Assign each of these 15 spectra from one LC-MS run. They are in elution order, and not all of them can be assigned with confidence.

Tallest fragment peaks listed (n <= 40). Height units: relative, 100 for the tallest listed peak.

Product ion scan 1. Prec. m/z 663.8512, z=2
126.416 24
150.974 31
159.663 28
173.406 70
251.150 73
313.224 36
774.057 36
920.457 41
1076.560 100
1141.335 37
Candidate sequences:
1) LHGVTVATNMAGR, 0.60
Assignments:
920.457 → y9
1076.560 → y11
251.150 → b2

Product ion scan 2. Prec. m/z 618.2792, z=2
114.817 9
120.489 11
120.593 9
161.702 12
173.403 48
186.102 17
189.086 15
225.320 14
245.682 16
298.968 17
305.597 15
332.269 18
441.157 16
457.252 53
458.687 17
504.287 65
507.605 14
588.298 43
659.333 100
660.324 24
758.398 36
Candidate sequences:
1) SENM(+15.99)VAMPQGR, 0.90
Assignments:
457.252 → y4
588.298 → y5
659.333 → y6
758.398 → y7
189.086 → a2

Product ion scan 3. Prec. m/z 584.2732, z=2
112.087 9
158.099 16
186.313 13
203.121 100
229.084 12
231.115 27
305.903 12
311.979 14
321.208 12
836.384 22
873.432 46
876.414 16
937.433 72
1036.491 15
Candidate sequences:
1) MVTNELM(+15.99)GEK, 0.90
Assignments:
836.384 → y7
937.433 → y8
1036.491 → y9
231.115 → b2
873.432 → y8-CH4SO
203.121 → a2

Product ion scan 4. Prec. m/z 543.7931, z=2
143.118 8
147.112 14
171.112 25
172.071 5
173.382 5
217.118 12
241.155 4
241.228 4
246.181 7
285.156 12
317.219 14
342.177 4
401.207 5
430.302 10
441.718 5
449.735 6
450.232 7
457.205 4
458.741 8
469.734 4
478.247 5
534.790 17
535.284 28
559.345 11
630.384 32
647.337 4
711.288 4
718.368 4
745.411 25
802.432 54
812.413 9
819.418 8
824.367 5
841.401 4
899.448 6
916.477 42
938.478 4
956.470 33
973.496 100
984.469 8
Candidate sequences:
1) LGNGDAELAVK, 0.99
Assignments:
147.112 → y1
246.181 → y2
317.219 → y3
430.302 → y4
559.345 → y5
630.384 → y6
745.411 → y7
802.432 → y8
916.477 → y9
458.741 → y9++
973.496 → y10
171.112 → b2
285.156 → b3
342.177 → b4
457.205 → b5
841.401 → b9
899.448 → y9-NH3
449.735 → y9-H2O++
450.232 → y9-NH3++
956.470 → y10-NH3
478.247 → y10-H2O++
143.118 → a2
534.790 → prec-H2O++
535.284 → prec-NH3++
172.071 → internal GN

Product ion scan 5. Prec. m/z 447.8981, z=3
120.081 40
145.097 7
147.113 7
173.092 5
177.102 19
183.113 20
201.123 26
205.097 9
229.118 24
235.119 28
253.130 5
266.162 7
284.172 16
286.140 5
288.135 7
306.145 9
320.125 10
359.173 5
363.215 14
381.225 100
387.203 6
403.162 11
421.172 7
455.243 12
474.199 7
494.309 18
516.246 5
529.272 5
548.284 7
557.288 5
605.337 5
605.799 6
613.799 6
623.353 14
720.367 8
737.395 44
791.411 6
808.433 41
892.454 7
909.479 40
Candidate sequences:
1) LDGFTANEIPHK, 0.99
Assignments:
147.113 → y1
284.172 → y2
381.225 → y3
494.309 → y4
623.353 → y5
737.395 → y6
808.433 → y7
909.479 → y8
455.243 → y8++
557.288 → y10++
229.118 → b2
286.140 → b3
266.162 → y2-H2O
363.215 → y3-H2O
605.337 → y5-H2O
720.367 → y6-NH3
791.411 → y7-NH3
892.454 → y8-NH3
548.284 → y10-H2O++
605.799 → y11-H2O++
516.246 → b5-H2O
201.123 → a2
145.097 → internal TA-CO
173.092 → internal TA
177.102 → internal GF-CO
205.097 → internal GF
235.119 → internal PH
288.135 → internal GFT-H2O
306.145 → internal GFT
320.125 → internal DGF
421.172 → internal DGFT
120.081 → Imm-F

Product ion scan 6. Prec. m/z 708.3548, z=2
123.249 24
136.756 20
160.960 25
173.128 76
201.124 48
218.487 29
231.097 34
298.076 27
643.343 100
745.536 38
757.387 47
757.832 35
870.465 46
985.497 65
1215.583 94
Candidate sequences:
1) SITEDLNPEIER, 0.90
Assignments:
643.343 → y5
757.387 → y6
870.465 → y7
985.497 → y8
1215.583 → y10
201.124 → b2
173.128 → a2
231.097 → internal TE

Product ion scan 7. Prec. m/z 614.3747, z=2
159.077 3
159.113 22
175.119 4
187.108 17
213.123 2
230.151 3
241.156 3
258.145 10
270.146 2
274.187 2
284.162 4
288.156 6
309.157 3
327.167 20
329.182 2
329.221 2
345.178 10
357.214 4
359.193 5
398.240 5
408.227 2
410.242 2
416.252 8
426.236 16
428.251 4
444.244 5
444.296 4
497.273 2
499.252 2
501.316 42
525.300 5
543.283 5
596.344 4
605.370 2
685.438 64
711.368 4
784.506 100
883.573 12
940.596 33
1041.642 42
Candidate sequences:
1) SVTGVVALGAVVR, 0.99
Assignments:
175.119 → y1
274.187 → y2
444.296 → y4
501.316 → y5
685.438 → y7
784.506 → y8
883.573 → y9
940.596 → y10
1041.642 → y11
187.108 → b2
288.156 → b3
345.178 → b4
444.244 → b5
270.146 → b3-H2O
327.167 → b4-H2O
426.236 → b5-H2O
525.300 → b6-H2O
596.344 → b7-H2O
159.113 → a2
416.252 → a5
605.370 → prec-H2O++
159.077 → internal TG
258.145 → internal VTG
357.214 → internal VTGV

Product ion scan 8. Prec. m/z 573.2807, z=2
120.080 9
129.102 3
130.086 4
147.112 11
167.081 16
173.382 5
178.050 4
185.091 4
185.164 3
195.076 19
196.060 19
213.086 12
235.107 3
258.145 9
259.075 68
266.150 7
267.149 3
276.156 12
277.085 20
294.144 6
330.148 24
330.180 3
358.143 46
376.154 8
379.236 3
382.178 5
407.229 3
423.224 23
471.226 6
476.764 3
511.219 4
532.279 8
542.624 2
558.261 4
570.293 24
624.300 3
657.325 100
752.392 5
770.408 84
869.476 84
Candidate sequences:
1) EM(+15.99)VLSFFEK, 0.99
Assignments:
147.112 → y1
276.156 → y2
423.224 → y3
570.293 → y4
657.325 → y5
770.408 → y6
869.476 → y7
277.085 → b2
376.154 → b3
129.102 → y1-H2O
130.086 → y1-NH3
258.145 → y2-H2O
752.392 → y6-H2O
213.086 → b2-CH4SO
259.075 → b2-H2O
358.143 → b3-H2O
471.226 → b4-H2O
558.261 → b5-H2O
235.107 → internal SF
382.178 → internal SFF
511.219 → internal SFFE
120.080 → Imm-F

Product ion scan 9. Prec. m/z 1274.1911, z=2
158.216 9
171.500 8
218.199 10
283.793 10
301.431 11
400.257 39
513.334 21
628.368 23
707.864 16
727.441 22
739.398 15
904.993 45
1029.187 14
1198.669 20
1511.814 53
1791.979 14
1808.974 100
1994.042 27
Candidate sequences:
1) VNALGVGQPSIGQQGSDIVVDLPGVK, 0.90
Assignments:
400.257 → y4
513.334 → y5
628.368 → y6
727.441 → y7
1198.669 → y12
1511.814 → y15
1808.974 → y18
904.993 → y18++
1994.042 → y20
739.398 → b8
1791.979 → y18-NH3

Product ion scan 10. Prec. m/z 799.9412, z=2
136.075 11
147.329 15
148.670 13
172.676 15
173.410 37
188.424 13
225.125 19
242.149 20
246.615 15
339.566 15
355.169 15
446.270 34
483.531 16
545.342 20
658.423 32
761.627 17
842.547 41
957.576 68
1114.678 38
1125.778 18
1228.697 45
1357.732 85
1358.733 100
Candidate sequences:
1) LQEDGVDALLVTLGR, 0.99
Assignments:
446.270 → y4
545.342 → y5
658.423 → y6
842.547 → y8
957.576 → y9
1228.697 → y12
1357.732 → y13
242.149 → b2
225.125 → b2-NH3
1358.733 → y13 isotope

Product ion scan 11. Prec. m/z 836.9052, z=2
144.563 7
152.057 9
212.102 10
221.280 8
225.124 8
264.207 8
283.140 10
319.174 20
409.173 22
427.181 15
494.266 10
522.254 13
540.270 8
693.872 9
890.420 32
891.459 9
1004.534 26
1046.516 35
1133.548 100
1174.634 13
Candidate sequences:
1) (-17.03)-QIDSISGVDDLLDGSR, 0.90
Assignments:
319.174 → y3
890.420 → y8
1046.516 → y10
1133.548 → y11
225.124 → b2
427.181 → b4
540.270 → b5
409.173 → b4-H2O
522.254 → b5-H2O

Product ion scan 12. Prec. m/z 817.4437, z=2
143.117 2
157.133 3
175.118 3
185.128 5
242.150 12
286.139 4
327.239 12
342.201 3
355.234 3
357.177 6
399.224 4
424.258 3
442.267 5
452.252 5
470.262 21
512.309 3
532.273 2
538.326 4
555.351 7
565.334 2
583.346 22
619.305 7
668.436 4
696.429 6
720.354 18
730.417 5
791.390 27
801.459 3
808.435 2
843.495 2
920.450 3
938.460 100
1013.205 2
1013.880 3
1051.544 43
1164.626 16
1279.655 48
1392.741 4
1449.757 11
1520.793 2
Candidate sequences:
1) IAGIDLIFATSEIDR, 0.99
Assignments:
175.118 → y1
532.273 → y4
619.305 → y5
720.354 → y6
791.390 → y7
938.460 → y8
1051.544 → y9
1164.626 → y10
1279.655 → y11
1392.741 → y12
1449.757 → y13
1520.793 → y14
185.128 → b2
242.150 → b3
355.234 → b4
470.262 → b5
583.346 → b6
696.429 → b7
843.495 → b8
920.450 → y8-H2O
452.252 → b5-H2O
565.334 → b6-H2O
157.133 → a2
327.239 → a4
442.267 → a5
555.351 → a6
668.436 → a7
808.435 → prec-H2O++
286.139 → internal GID
342.201 → internal IDL
357.177 → internal AGID
399.224 → internal GIDL

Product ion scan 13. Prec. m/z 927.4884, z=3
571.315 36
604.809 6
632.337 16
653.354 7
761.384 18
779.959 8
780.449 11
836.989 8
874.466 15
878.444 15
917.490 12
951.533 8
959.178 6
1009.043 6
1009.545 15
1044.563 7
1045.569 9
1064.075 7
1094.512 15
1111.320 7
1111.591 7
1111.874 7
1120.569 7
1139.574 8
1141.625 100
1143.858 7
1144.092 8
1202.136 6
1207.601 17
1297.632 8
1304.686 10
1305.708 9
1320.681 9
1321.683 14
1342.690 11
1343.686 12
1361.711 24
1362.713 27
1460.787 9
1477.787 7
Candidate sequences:
1) FDFGVTGEQLLLVGYPGILEGSELAR, 0.90
Assignments:
632.337 → y6
761.384 → y7
874.466 → y8
1044.563 → y10
1141.625 → y11
571.315 → y11++
1304.686 → y12
1361.711 → y13
1460.787 → y14
1094.512 → b10
1207.601 → b11
1320.681 → b12
1343.686 → y13-H2O
1045.569 → y10 isotope
1321.683 → b12 isotope
1362.713 → y13 isotope

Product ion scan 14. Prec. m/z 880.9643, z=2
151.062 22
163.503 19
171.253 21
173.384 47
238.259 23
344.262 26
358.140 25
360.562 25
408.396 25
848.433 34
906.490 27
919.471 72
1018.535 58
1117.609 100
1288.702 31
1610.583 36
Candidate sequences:
1) SLSADGIVVAALTMAEGR, 0.60
Assignments:
848.433 → y8
919.471 → y9
1018.535 → y10
1117.609 → y11

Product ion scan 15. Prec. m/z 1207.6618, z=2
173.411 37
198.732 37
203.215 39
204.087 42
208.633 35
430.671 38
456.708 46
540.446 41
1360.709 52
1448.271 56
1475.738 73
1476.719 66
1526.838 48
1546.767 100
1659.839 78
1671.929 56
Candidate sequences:
1) LVGAITTVLADAGGAITALDTVESR, 0.60
Assignments:
1360.709 → y14
1475.738 → y15
1546.767 → y16
1659.839 → y17

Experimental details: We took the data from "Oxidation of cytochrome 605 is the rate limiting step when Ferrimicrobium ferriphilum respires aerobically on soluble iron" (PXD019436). Taxon: Ferrimicrobium acidiphilum DSM 19497. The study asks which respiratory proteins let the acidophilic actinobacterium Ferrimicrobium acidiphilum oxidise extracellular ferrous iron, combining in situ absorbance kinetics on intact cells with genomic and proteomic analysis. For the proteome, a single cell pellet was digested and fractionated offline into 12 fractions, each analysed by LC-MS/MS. Conditions of this sample: strain: DSM 19497; material: cells. The proteins had been digested by trypsin. Fragmentation: HCD; instrument: Orbitrap Fusion.